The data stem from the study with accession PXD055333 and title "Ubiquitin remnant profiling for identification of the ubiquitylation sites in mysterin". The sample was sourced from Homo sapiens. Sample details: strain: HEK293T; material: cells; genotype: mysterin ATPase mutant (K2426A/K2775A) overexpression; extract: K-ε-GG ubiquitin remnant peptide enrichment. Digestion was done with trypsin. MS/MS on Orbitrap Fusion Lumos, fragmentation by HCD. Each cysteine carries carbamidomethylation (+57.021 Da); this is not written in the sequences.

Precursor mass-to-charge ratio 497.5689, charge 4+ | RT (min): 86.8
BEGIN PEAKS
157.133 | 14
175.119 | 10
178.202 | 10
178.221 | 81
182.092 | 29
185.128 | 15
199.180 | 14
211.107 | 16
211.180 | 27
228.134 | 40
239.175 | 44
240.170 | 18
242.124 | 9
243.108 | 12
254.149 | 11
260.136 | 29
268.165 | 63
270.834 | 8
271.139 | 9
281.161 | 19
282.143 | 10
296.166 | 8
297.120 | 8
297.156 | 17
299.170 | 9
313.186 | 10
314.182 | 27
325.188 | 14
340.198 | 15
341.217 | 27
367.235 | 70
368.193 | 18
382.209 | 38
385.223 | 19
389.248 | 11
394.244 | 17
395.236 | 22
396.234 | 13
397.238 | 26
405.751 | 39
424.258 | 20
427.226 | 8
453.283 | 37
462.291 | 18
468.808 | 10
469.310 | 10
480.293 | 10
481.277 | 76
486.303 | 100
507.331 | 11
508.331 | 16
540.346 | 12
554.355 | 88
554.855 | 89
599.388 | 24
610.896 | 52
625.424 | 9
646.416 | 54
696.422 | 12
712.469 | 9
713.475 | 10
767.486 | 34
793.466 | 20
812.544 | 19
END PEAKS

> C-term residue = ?
Arginine, i.e. R.

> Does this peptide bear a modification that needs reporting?
Yes, record a diglycine remnant of ubiquitin on K5.

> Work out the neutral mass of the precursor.
The value is 1986.246 Da, the product of (m/z − 1.00728) and 4.

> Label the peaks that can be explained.
175.12: y1, 405.75: y7(2+), 270.83: y7(3+), 462.29: y8(2+), 554.36: y10(2+), 610.90: y11(2+), 646.42: y12(2+), 228.13: b2, 341.22: b3, 767.49: b6, 427.23: y4-NH3, 696.42: y6-NH3, 793.47: y7-NH3, 397.24: y7-NH3(2+), 453.28: y8-H2O(2+), 211.11: b2-NH3, 469.31: internal-LIK[GG], 540.35: internal-LIK[GG]A, 554.86: y10(2+)+i

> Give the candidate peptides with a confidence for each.
VQLIK[GG]ALLALPIRPATR (confident, 99%)

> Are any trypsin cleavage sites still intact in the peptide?
There are none.

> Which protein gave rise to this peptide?
Retrotransposon Gag-like protein 8C (RTL8C, A6ZKI3), residues 5 to 21.

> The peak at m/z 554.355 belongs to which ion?
The identity of the m/z 554.355 peak is y10(2+): the last 10 residues (LALPIRPATR), charge 2+.